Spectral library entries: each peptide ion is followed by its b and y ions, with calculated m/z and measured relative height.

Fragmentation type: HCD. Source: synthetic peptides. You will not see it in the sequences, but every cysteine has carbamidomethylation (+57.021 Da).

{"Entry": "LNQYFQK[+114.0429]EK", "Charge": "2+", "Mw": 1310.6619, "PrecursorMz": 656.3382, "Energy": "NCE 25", "peaks": [[147.113,17,"y1+"],[228.134,39,"b2+"],[276.155,11,"y2+"],[356.193,40,"b3+"],[397.214,4,"y5++"],[518.293,25,"y3+"],[542.775,24,"y7++"],[599.796,46,"y8++"],[646.352,33,"y4+"],[666.325,5,"b5+"],[793.420,90,"y5+"],[956.484,100,"y6+"],[1036.521,6,"b7+"],[1084.542,48,"y7+"],[1165.564,11,"b8+"],[1198.585,7,"y8+"]]}

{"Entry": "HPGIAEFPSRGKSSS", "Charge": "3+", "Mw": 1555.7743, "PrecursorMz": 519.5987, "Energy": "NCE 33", "peaks": [[106.050,10,"y1+"],[193.082,14,"y2+"],[235.119,100,"b2+"],[280.114,2,"y3+"],[403.212,31,"y8++"],[405.224,5,"b4+"],[465.230,3,"y5+"],[476.262,12,"b5+"],[476.746,41,"y9++"],[541.267,6,"y10++"],[575.294,4,"b11++"],[576.786,26,"y11++"],[605.304,34,"b6+"],[621.331,3,"y6+"],[633.328,14,"y12++"],[639.341,4,"b12++"],[661.839,43,"y13++"],[682.857,3,"b13++"],[708.363,14,"y7+"],[710.365,75,"y14++"],[726.373,4,"b14++"],[752.373,8,"b7+"],[805.416,77,"y8+"],[952.485,28,"y9+"],[1081.527,16,"y10+"],[1152.564,22,"y11+"],[1265.648,2,"y12+"],[1322.670,3,"y13+"]]}

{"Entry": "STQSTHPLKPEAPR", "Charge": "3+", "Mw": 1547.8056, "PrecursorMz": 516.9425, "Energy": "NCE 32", "peaks": [[175.119,8,"y1+"],[189.087,31,"b2+"],[272.172,8,"y2+"],[285.156,39,"y5++"],[317.146,4,"b3+"],[343.209,18,"y3+"],[349.203,9,"y6++"],[454.272,36,"y8++"],[472.251,9,"y4+"],[522.801,22,"y9++"],[569.304,100,"y5+"],[573.325,11,"y10++"],[616.841,87,"y11++"],[642.284,7,"b6+"],[680.870,63,"y12++"],[697.399,20,"y6+"],[731.394,12,"y13++"],[810.483,5,"y7+"],[852.421,4,"b8+"],[907.536,98,"y8+"]]}

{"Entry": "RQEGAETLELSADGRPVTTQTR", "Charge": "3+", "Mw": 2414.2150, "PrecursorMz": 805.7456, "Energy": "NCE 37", "peaks": [[175.119,27,"y1+"],[386.683,3,"b7++"],[401.725,6,"y7++"],[414.210,9,"b3+"],[508.286,100,"y9++"],[601.318,3,"y11++"],[606.321,12,"y5+"],[671.311,15,"b6+"],[701.376,12,"y13++"],[705.389,3,"y6+"],[772.358,15,"b7+"],[802.442,55,"y7+"],[807.398,9,"b15++"],[872.963,6,"y16++"],[885.442,9,"b8+"],[1001.514,12,"y19++"],[1014.485,21,"b9+"],[1127.569,3,"b10+"],[1130.064,6,"y21++"],[1130.591,6,"y10+"],[1400.665,21,"b13+"]]}